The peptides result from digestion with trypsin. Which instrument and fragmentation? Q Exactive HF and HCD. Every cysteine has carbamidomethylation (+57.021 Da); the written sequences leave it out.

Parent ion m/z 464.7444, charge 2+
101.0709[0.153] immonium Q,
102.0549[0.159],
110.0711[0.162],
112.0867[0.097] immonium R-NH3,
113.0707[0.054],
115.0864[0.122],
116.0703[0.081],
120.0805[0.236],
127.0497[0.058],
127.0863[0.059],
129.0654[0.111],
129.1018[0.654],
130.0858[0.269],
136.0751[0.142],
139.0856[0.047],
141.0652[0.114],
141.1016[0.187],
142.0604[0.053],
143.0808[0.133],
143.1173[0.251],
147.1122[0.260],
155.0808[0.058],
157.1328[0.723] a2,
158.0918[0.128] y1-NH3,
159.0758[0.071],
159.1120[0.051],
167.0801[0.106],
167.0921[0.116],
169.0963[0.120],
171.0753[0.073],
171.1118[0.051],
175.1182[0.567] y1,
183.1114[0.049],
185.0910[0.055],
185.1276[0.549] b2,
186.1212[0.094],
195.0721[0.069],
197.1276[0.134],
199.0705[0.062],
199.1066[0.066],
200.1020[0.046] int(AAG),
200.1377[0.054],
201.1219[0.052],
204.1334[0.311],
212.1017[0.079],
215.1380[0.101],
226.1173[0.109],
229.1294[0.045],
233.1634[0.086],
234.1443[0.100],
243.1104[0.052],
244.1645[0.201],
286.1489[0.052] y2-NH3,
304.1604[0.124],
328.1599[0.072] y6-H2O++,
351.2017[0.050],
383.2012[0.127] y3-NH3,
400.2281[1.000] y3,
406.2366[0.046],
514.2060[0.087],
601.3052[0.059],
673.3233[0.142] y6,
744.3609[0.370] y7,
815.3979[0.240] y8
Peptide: IAAGTDPQR (very high, 99%)
Mods: none | Calculated monoisotopic mass: 927.4774 Da | Precursor error: -3.4 ppm | Share of listed intensity explained: 42% | Observed mass: 927.474 Da | Stretches of unproven order: G4-D6, P7-Q8